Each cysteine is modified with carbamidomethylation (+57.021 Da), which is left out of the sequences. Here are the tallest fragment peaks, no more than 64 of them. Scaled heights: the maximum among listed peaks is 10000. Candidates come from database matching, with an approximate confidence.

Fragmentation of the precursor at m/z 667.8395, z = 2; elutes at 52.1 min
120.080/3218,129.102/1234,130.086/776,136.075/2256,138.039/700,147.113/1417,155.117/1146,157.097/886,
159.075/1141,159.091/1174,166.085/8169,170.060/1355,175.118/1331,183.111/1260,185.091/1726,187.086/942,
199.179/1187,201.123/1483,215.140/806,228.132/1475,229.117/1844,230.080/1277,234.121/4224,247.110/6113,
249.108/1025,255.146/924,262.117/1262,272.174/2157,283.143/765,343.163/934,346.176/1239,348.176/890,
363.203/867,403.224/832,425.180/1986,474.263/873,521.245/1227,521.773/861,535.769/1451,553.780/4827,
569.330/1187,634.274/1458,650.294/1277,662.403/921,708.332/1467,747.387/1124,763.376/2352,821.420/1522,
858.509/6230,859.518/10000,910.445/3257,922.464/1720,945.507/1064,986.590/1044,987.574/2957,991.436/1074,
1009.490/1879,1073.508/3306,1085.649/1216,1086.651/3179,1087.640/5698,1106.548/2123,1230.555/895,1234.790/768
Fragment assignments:
y1-H2O: 129.10
y1-NH3: 130.09
y1: 147.11
immonium W: 159.09
a2: 201.12
b2: 229.12
y9²⁺: 553.78
y5: 708.33
y6: 821.42
y7: 922.46
y8: 1009.49
y9: 1106.55
Matches:
1) IDPSTLDM[+15.9949]WIK (99%)
Calculated monoisotopic mass: 1333.6588 Da; Precursor mass error: +4.2 ppm; Share of listed intensity explained: 17%; Stretches of unproven order: I1-D2, D7-I10

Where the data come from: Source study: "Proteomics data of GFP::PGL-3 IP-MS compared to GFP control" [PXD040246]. The sample analysed here came from Caenorhabditis elegans. Sample details: material: embryos; treatment: heat stress (26 °C); extract: GFP-Trap immunoprecipitation. Proteins were cut into peptides with trypsin. Note that the data were acquired on Orbitrap Exploris 480 with HCD fragmentation.